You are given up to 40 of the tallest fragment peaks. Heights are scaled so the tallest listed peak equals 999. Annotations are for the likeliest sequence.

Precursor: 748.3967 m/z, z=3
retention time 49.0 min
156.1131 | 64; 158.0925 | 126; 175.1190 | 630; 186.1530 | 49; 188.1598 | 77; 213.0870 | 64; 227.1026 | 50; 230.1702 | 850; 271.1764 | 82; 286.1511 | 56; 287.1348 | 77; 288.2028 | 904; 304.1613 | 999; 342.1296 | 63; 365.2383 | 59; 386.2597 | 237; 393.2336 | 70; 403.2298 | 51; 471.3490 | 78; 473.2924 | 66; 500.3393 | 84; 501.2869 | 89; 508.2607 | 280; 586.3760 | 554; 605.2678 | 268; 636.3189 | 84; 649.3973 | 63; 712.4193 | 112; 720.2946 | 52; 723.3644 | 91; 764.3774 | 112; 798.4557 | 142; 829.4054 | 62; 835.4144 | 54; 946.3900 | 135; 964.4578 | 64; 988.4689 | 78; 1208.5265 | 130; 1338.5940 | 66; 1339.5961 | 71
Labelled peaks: 158.0925 y1-NH3; 175.1190 y1; 213.0870 int DP; 227.1026 int PE; 230.1702 cleaved tag; 286.1511 y2-H2O; 287.1348 y2-NH3; 304.1613 y2; 342.1296 int PED; 471.3490 b2; 473.2924 int K[TMT6plex]D; 500.3393 int AAK[TMT6plex]; 586.3760 b3; 605.2678 y4; 649.3973 b8++; 712.4193 int PDAAK[TMT6plex]; 720.2946 y5; 723.3644 y10++; 798.4557 b5; 829.4054 y12++; 946.3900 y7
Possible peptides:
  IK[TMT6plex]DPDAAK[TMT6plex]PEDWDER, 0.99
Molecular formula: C93[13C]8H157N23[15N]2O32
Calculated monoisotopic mass: 2242.1636 Da
Precursor error: +2.1 ppm
Source protein: Calreticulin (Calr, P14211)
Neutral mass: 2242.168 Da
Order taken from the database: I1-K2, P4-D5, A6-K8, P9-E10, W12-D13

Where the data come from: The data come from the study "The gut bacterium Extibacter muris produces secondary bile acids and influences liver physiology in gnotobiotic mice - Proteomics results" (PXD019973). Source organism: Mus musculus. Sample details: material: liver. For digestion, trypsin was used. The mass spectrometer used for acquisition was Q Exactive HF.